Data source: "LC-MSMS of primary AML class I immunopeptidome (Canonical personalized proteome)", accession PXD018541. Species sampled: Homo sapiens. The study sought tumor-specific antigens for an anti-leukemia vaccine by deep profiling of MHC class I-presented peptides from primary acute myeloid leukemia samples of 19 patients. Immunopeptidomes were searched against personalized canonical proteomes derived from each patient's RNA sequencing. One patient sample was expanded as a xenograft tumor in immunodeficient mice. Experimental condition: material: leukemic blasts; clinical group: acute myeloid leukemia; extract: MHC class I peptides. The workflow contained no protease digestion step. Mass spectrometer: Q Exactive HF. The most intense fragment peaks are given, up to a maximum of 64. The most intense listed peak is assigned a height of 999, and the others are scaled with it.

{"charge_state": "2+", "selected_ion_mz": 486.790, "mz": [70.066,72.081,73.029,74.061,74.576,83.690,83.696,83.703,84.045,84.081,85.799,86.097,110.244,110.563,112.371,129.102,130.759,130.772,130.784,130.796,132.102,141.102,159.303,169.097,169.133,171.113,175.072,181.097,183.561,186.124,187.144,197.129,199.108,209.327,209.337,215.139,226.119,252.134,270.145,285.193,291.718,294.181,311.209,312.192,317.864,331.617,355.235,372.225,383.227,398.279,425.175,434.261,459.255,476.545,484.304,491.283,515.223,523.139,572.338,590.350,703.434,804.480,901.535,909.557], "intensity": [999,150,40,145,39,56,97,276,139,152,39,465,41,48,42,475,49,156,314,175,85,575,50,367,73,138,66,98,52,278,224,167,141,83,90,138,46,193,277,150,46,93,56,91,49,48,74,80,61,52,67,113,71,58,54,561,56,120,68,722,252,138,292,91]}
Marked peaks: imm. P = 70.066 | imm. V = 72.081 | imm. T = 74.061 | imm. K-NH3 = 84.081 | imm. L/I = 86.097 | y1 = 132.102 | a2 = 141.102 | b2 = 169.097 | int(PT-CO) = 171.113 | int(SS) = 175.072 | int(PT-H2O) = 181.097 | int(GK) = 186.124 | int(TI-CO) = 187.144 | int(TI-H2O) = 197.129 | int(PT) = 199.108 | int(TI) = 215.139 | b3-H2O = 252.134 | b3 = 270.145 | int(VGK) = 285.193 | int(PTI-H2O) = 294.181 | int(PTI) = 312.192 | a4 = 355.235 | int(VGKS) = 372.225 | b4 = 383.227 | int(IVGK) = 398.279 | y4 = 434.261 | y5 = 491.283 | y6-H2O = 572.338 | y6 = 590.350 | y7 = 703.434 | y8 = 804.480 | y9 = 901.535
First choice: APTIVGKSSL, probability 99%
Chemical formula: C43H77N11O14 | Calculated mass: 971.5651 Da | Bonds covered: 7 of 9 | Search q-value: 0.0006 | Neutral mass: 971.565 Da | Order not shown by the fragments: K7-S9